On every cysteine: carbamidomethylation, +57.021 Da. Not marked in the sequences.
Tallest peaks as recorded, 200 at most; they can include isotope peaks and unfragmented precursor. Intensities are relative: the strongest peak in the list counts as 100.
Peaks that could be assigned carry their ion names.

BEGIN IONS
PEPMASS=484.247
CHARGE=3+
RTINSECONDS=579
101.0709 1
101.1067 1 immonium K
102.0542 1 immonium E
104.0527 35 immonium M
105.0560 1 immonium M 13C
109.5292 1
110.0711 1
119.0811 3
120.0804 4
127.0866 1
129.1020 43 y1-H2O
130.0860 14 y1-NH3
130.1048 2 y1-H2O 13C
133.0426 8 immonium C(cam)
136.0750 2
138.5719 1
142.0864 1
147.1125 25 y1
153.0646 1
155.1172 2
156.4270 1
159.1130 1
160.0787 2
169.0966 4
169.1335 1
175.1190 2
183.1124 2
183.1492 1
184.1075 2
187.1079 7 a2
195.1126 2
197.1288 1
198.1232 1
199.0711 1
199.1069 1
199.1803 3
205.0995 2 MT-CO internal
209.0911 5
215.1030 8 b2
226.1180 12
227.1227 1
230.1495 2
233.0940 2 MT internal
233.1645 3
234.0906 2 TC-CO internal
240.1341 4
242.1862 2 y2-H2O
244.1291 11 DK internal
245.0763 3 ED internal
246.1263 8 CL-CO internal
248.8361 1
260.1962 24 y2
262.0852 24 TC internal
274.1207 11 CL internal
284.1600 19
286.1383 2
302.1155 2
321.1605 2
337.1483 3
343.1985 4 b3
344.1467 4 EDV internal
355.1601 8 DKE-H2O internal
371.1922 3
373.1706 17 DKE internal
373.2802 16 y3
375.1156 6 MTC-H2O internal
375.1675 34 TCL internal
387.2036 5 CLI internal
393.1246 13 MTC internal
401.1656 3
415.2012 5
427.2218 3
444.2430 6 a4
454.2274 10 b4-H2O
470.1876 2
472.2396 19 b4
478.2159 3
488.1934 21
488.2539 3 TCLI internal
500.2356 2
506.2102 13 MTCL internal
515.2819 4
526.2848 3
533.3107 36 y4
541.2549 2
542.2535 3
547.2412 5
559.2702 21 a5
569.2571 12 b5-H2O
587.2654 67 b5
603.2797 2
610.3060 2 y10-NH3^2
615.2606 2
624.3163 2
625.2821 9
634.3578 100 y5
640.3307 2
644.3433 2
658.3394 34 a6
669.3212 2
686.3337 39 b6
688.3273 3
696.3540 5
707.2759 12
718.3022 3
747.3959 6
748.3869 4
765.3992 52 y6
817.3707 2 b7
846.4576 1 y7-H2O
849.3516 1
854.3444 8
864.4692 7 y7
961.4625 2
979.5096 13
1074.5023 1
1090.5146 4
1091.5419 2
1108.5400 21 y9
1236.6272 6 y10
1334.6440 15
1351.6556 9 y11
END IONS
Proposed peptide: VDKEDVMTCLIK (confident)
Backbone bonds with an ion: 11 of 11
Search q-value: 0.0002
Measured neutral mass: 1449.719 Da
Order not shown by the fragments: none

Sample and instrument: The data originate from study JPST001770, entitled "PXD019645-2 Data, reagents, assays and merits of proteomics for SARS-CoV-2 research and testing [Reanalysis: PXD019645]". The protease here was trypsin. The data come from Orbitrap Fusion Lumos.